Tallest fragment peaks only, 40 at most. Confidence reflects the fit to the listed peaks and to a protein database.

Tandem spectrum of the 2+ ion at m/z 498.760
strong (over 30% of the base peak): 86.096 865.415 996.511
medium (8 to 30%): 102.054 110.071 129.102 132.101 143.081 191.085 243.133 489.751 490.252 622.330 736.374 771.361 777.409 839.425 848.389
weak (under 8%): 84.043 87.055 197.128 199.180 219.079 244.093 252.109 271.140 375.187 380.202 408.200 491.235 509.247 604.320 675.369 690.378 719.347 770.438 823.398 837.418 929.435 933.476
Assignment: GVNHTINEL (prob. 0.99)
PTMs: none | Chemical formula: C42H69N13O15 | Theoretical neutral mass: 995.5036 Da | Matched intensity: 77% | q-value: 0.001 | From protein: Phosphatidylinositol 5-phosphate 4-kinase type-2 beta (PIP4K2B, P78356) | Residues: 49-57 | Taxon: Homo sapiens | Neutral mass: 995.505 Da
What each peak is: {"immonium E-H2O": 84.043, "immonium L/I": 86.096, "immonium N": 87.055, "immonium E": 102.054, "immonium H": 110.071, "a2": 129.102, "y1": 132.101, "y2-H2O": 243.133, "int(NE)": 244.093, "int(NH)": 252.109, "b3": 271.140, "y3": 375.187, "a4": 380.202, "b4": 408.200, "precursor-H2O^2": 489.751, "b5-H2O": 491.235, "b5": 509.247, "b6-H2O": 604.320, "b6": 622.330, "b7-NH3": 719.347, "b7": 736.374, "y7-NH3": 823.398, "a8": 837.418, "b8-NH3": 848.389, "b8": 865.415, "precursor": 996.511}

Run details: The sample originates from Homo sapiens. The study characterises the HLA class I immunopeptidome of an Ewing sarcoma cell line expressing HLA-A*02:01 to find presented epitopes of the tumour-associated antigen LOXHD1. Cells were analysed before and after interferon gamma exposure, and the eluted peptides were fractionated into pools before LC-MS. Experimental condition: run type: fraction series; strain: SK-N-MC expressing HLA-A*02:01; material: cells; health: Ewing sarcoma; treatment: untreated; extract: HLA class I peptides (bb7.2 immunoprecipitation); fraction: 5. No protease digestion was performed before the peptides were measured. Instrument of acquisition: Orbitrap Fusion.